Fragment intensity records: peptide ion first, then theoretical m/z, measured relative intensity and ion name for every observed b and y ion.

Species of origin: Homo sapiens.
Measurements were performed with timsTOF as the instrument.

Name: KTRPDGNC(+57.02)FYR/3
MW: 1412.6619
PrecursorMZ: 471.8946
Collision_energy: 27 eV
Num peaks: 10
338.1823 37 y2
385.2012 52 b7 2+
485.2507 88 y3
592.7669 43 y9 2+
598.3307 32 b5
643.2908 100 y10 2+
645.2814 44 y4
816.3458 24 y6
931.3727 22 y7
1028.4254 34 y8

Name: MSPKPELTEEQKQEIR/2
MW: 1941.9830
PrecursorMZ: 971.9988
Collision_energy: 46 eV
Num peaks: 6
444.2275 100 b4
545.3042 63 y4
673.3992 93 y5
801.4577 12 y6
930.5003 50 y7
1499.7700 56 y12

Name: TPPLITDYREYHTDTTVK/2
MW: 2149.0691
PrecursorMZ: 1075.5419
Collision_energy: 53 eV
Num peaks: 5
409.2445 72 b4
448.2766 51 y4
563.3035 28 y5
664.3512 75 y6
964.4734 100 y8

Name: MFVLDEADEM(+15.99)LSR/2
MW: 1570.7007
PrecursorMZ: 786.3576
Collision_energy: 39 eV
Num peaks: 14
262.1510 34 y2
279.1162 100 b2
375.2350 41 y3
378.1846 70 b3
522.2704 35 y4
606.2956 72 b5
651.3130 46 y5
735.3382 8 b6
766.3400 51 y6
837.3771 80 y7
966.4197 24 y8
1081.4467 42 y9
1194.5306 45 y10
1293.5991 5 y11

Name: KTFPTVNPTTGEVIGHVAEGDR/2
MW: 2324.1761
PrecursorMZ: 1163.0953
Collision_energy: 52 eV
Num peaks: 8
347.1674 95 y3
377.2183 39 b3
547.2471 50 y5
674.3872 27 b6
783.3744 75 y7
788.4301 56 b7
840.3959 100 y8
1537.7605 89 y15

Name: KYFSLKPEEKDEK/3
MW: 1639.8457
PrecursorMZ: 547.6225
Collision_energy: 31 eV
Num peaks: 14
389.1849 69 y6 2+
437.7113 100 y7 2+
439.2340 77 b3
501.7588 67 y8 2+
519.2773 41 y4
526.2660 96 b4
601.8168 58 y10 2+
639.3501 56 b5
648.3199 68 y5
675.3510 79 y11 2+
756.8827 69 y12 2+
767.4450 44 b6
777.3625 79 y6
874.4153 11 y7

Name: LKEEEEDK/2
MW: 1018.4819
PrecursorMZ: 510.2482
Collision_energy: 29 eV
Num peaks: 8
262.1397 51 y2
371.2289 43 b3
391.1823 24 y3
520.2249 47 y4
629.3141 13 b5
649.2675 49 y5
778.3101 100 y6
906.4051 36 y7

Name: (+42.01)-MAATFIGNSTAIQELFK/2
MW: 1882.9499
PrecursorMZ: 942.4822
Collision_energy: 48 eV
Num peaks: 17
245.0954 33 b2
294.1812 30 y2
316.1326 23 b3
407.2653 22 y3
417.1802 100 b4
536.3079 44 y4
564.2487 34 b5
664.3665 38 y5
677.3327 22 b6
734.3542 5 b7
777.4505 36 y6
848.4876 33 y7
935.4291 12 b9
1036.5674 5 y9
1150.6102 48 y10
1207.6317 35 y11
1320.7158 22 y12

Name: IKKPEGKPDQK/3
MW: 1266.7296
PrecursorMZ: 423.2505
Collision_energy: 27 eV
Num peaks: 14
242.1863 70 b2
275.1714 34 y2
390.1983 70 y3
449.7351 28 y8 2+
467.3340 35 b4
487.2511 87 y4
497.2900 59 b9 2+
513.7825 60 y9 2+
577.8300 72 y10 2+
596.3766 31 b5
672.3675 43 y6
801.4101 46 y7
898.4629 100 y8
1026.5579 15 y9

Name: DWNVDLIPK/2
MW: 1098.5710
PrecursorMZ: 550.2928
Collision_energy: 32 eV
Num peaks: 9
302.1135 63 b2
357.2496 66 y3
416.1565 36 b3
515.2249 42 b4
585.3607 100 y5
630.2518 56 b5
684.4291 75 y6
743.3359 17 b6
798.4720 22 y7